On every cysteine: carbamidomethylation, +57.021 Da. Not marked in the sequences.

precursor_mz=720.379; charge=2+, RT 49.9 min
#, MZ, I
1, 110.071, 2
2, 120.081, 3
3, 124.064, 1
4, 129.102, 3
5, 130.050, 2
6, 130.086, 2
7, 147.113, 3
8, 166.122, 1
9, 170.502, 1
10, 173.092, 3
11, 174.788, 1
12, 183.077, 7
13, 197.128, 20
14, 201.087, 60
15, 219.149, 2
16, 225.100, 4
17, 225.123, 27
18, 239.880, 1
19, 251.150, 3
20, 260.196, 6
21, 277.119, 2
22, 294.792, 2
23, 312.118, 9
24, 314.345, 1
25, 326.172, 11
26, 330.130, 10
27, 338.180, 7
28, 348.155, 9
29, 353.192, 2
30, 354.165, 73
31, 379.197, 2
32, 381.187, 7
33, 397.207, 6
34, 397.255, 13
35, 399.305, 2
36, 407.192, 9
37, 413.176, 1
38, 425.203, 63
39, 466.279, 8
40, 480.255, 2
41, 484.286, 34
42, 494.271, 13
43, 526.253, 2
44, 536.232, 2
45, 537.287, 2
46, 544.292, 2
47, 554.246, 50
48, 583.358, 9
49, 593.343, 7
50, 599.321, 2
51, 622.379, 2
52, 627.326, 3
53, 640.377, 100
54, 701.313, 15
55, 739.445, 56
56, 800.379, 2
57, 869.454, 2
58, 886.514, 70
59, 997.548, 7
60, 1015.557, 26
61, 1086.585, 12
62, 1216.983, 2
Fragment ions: 147.113 is y1 +K, 260.196 is y2 +L, 397.255 is y3 +H, 484.286 is y4 +S, 583.358 is y5 +V, 640.377 is y6 +G, 739.445 is y7 +V, 886.514 is y8 +F, 1015.557 is y9 +E, 1086.585 is y10 +A, 225.123 is b2 +[Gln->pyro-Glu]-QL, 354.165 is b3 +E, 425.203 is b4 +A, 554.246 is b5 +E, 701.313 is b6 +F, 800.379 is b7 +V, 129.102 is y1-H2O, 130.086 is y1-NH3, 466.279 is y4-H2O, 997.548 is y9-H2O, 599.321 is y11-H2O²⁺, 407.192 is b4-H2O, 536.232 is b5-H2O, 197.128 is a2, 326.172 is a3, 397.207 is a4, 526.253 is a5, 173.092 is EA-CO internal, 183.077 is EA-H2O internal, 201.087 is EA internal, 225.100 is SH internal, 251.150 is HL internal, 277.119 is EF internal, 312.118 is EAE-H2O internal, 330.130 is EAE internal, 338.180 is SHL internal, 348.155 is AEF internal, 381.187 is GVSH internal, 110.071 is immonium H, 120.081 is immonium F
Best hit: [Gln->pyro-Glu]-QLEAEFVGVSHLK
Match probability: 99%
Modifications: cyclisation to pyroglutamate on the N-terminus
Calculated mass: 1438.7456 Da
Bonds covered: 11 of 12
Protein match: RNA-binding protein NOB1 (NOB1, Q9ULX3)
Location: 92-104
Organism: Homo sapiens
Observed mass: 1438.743 Da
Stretches of unproven order: Q1-L2

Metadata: Material from Homo sapiens was analysed. Fragmentation = HCD.